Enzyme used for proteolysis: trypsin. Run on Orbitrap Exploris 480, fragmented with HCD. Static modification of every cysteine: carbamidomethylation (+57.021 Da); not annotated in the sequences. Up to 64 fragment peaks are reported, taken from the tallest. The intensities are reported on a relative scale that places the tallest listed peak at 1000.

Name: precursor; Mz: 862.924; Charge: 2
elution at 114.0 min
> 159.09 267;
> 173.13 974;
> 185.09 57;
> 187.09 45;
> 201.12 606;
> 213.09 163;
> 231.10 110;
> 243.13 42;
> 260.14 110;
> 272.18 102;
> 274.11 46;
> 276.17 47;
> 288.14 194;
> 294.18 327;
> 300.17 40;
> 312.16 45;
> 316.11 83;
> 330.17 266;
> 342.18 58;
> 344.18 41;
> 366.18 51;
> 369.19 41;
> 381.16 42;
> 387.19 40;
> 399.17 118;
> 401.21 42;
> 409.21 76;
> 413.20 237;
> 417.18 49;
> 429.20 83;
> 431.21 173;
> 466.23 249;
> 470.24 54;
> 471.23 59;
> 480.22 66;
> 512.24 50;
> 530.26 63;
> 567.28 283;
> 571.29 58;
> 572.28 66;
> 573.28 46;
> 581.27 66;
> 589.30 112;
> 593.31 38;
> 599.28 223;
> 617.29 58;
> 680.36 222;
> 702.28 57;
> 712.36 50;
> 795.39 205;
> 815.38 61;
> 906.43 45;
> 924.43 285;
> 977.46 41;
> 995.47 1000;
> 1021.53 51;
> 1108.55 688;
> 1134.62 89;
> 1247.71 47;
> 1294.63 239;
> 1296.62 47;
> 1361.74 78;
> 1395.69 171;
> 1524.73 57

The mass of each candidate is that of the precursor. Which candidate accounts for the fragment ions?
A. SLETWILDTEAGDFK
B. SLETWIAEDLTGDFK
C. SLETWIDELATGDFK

Choice B, SLETWIAEDLTGDFK. b and y ions matched to peaks: 12 for A, 16 for B and 13 for C.

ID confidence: 99%
Marked peaks: y9 at 995.47, a2 at 173.13, y10 at 1108.55, b2 at 201.12, y2 at 294.18, y8 at 924.43, y5 at 567.28, immonium W at 159.09, b3 at 330.17, y4 at 466.23, y11 at 1294.63, b4-18 at 413.20, b5-18 at 599.28, y6 at 680.36, y7 at 795.39, int(TW) at 288.14, b4 at 431.21, y12 at 1395.69, int(ET-18) at 213.09, int(ETW-18) at 399.17, a5 at 589.30, int(ET) at 231.10, int(TW-28) at 260.14, int(WI-28) at 272.18, int(IAED) at 429.20, int(AED) at 316.11, y3 at 409.21, b5 at 617.29, y13 at 1524.73, b6-18 at 712.36, int(ETW) at 417.18, y2-18 at 276.17, int(TGD) at 274.11, b3-18 at 312.16, int(LE) at 243.13, y9-18 at 977.46, int(LET) at 344.18, int(WI) at 300.17